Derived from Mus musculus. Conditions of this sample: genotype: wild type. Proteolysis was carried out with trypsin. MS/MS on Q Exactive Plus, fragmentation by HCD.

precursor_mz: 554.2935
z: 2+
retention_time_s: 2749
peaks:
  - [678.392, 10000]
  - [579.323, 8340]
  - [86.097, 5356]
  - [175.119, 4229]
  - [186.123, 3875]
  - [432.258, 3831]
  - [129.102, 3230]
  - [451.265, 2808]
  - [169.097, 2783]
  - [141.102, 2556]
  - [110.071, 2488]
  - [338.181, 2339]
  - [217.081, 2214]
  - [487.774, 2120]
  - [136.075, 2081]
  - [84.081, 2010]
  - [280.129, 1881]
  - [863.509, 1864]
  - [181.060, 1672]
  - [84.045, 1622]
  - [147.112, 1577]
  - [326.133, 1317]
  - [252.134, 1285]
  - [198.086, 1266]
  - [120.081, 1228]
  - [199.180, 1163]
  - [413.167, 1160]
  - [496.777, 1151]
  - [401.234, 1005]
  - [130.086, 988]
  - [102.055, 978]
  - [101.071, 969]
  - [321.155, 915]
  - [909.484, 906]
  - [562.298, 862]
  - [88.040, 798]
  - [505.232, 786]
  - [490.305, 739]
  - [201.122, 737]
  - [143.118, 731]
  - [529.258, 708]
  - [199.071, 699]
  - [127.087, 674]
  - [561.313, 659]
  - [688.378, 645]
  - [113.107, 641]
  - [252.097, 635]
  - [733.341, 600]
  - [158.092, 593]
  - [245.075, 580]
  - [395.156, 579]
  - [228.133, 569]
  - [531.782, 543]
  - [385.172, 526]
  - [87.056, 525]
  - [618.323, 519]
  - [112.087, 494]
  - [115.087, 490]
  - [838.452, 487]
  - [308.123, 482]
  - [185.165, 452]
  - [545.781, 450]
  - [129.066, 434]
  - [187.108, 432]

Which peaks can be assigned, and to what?
y1 at 175.119, y2 at 338.181, y3 at 451.265, y4 at 579.323, y5 at 678.392, y6 at 863.509, y6^2 at 432.258, y7^2 at 496.777, b2 at 245.075, b4 at 529.258, y1-NH3 at 158.092, y2-NH3 at 321.155, y4-H2O at 561.313, y4-NH3 at 562.298, y7-H2O^2 at 487.774, b3-NH3 at 413.167, a1 at 88.040, a2 at 217.081, parent-NH3^2 at 545.781, internal-VQ at 228.133, immonium E-H2O at 84.045, immonium L/I at 86.097, immonium Q at 101.071, immonium E at 102.055, immonium R-NH3 at 112.087, immonium Y at 136.075

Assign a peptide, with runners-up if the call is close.
DEK[Carbamidomethyl]VQLYR, probable